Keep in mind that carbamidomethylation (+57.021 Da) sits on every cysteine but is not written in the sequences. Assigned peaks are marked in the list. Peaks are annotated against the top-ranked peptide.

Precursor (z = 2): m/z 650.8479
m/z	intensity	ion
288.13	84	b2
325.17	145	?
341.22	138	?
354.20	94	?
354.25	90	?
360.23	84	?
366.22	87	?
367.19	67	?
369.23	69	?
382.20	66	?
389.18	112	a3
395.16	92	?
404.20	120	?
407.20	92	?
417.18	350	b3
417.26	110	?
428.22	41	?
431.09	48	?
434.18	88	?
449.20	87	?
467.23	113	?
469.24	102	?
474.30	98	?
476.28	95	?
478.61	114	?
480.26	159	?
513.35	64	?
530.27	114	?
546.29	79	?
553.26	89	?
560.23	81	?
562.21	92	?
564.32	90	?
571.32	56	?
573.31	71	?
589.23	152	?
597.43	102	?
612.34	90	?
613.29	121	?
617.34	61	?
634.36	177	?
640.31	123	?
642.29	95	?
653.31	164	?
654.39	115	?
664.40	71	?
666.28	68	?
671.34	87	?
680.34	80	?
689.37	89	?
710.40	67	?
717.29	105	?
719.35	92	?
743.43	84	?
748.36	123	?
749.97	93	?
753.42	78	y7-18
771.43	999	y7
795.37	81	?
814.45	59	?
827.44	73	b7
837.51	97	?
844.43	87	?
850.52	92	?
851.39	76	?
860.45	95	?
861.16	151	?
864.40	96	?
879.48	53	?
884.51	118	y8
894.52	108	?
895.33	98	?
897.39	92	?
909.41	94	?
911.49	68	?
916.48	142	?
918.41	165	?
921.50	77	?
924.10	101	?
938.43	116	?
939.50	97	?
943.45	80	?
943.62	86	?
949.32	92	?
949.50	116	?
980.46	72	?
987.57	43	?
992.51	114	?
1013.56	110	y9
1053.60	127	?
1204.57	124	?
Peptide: (+26)-FNELPSIAVER, probability 40%
Measured neutral mass: 1299.681 Da

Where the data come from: The sample comes from Arabidopsis thaliana. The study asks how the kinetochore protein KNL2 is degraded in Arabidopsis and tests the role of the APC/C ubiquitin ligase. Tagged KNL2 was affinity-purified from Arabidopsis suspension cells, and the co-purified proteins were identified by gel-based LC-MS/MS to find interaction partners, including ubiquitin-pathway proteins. GS-tagged KNL2 was affinity-purified on IgG magnetic beads from PSB-D cell extracts, separated by SDS-PAGE, and the gel lanes were sliced and digested in-gel with trypsin. Peptides were run on a C18 nanoLC coupled to a maXis plus UHR-QTOF with DDA and CID. The digestion used trypsin. The mass spectrometer was maXis.